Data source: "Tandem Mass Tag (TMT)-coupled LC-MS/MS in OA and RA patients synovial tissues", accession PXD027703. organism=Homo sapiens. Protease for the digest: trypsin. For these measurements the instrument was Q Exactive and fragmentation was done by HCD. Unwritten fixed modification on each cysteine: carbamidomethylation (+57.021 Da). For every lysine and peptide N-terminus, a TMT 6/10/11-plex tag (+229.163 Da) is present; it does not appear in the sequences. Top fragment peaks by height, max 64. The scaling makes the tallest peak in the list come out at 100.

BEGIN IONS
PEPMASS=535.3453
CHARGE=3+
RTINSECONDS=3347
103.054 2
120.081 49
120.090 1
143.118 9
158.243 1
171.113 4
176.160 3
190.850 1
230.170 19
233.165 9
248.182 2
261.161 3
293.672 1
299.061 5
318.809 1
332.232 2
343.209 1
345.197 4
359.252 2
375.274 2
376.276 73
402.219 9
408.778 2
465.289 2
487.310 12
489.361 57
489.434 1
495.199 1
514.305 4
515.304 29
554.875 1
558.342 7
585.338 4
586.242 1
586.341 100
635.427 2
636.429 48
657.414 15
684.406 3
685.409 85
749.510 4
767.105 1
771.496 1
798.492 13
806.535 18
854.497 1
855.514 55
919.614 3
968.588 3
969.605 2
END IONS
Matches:
  DGIAVIGIFLK - likely, 65%
  DGLAVLGIFLK - long shot, 35%
Mass alone cannot separate the I and L versions.
Precursor neutral mass: 1603.014 Da
Peak assignments for the first candidate: 120.081 Imm-F, 143.118 GI-CO internal, 171.113 GI internal, 230.170 intact tag, 233.165 IF-CO internal, 261.161 IF internal, 345.197 b1, 359.252 y1-NH3, 376.276 y1, 402.219 b2, 487.310 a3, 489.361 y2, 515.304 b3, 558.342 a4, 586.341 b4, 636.429 y3, 657.414 a5, 685.409 b5, 749.510 y4, 798.492 b6, 806.535 y5, 855.514 b7, 919.614 y6